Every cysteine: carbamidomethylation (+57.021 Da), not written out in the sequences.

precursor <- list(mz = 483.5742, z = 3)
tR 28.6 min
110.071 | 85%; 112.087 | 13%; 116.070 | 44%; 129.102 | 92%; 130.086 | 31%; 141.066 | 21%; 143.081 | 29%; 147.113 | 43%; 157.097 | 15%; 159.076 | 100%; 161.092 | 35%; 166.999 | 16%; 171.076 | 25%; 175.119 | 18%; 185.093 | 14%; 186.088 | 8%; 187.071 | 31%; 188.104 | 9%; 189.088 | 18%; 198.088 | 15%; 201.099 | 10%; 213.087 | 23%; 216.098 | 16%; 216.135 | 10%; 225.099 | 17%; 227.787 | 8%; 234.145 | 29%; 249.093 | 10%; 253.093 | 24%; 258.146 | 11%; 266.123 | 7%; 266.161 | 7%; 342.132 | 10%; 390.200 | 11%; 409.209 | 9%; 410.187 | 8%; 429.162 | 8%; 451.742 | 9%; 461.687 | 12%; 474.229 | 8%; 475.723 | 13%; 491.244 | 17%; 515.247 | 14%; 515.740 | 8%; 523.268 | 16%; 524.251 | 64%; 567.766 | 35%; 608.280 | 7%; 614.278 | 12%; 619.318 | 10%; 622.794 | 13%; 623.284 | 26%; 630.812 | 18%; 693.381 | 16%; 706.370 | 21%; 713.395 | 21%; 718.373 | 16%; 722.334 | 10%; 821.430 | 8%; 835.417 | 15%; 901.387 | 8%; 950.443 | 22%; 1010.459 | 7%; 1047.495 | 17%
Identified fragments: y1 at 147.113, y2 at 234.145, y7 at 693.381, y8 at 821.430, y10++ at 523.268, y12++ at 630.812, b2 at 189.088, b12++ at 608.280, y1-H2O at 129.102, y1-NH3 at 130.086, y2-H2O at 216.135, b2-H2O at 171.076, a2 at 161.092, Imm-H at 110.071
Suggested sequence: STSQSHQTASTVSK 0.80
Neutral mass: 1447.701 Da

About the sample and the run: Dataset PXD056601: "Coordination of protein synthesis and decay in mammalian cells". Material from Mus musculus was analysed. The protein sample was treated with trypsin for digestion. The measurements used Orbitrap Exploris 480 as the mass spectrometer and HCD for fragmentation.